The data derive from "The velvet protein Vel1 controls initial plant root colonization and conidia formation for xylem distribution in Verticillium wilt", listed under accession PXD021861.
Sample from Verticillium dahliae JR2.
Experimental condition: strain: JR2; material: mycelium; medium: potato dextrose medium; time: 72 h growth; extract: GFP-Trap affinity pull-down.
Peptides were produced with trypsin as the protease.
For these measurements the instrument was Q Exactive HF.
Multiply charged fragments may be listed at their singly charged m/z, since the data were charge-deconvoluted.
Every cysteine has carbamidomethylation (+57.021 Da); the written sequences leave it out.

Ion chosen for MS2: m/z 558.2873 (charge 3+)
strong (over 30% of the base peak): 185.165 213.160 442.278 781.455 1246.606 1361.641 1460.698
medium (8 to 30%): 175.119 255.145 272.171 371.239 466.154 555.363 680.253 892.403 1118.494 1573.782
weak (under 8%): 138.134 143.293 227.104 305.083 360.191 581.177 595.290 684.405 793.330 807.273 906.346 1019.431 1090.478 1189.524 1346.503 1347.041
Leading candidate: VLVDGPSSDPELAVPR and a sodium ion in place of a proton (+21.982 Da), position not fixed by the fragments
Probability: 90%
Species: Verticillium dahliae
Peak annotations:
y1+	175.119
y2+	272.171
y3+	371.239
y4+	442.278
y5+	555.363
y6+	684.405
y7+	781.455
y11++	595.290
y12+	1246.606
y13+	1361.641
y14+	1460.698
y15+	1573.782
b2+	213.160
b9+	892.403
b11+	1118.494
y2-NH3+	255.145
a2+	185.165
internal-PE	227.104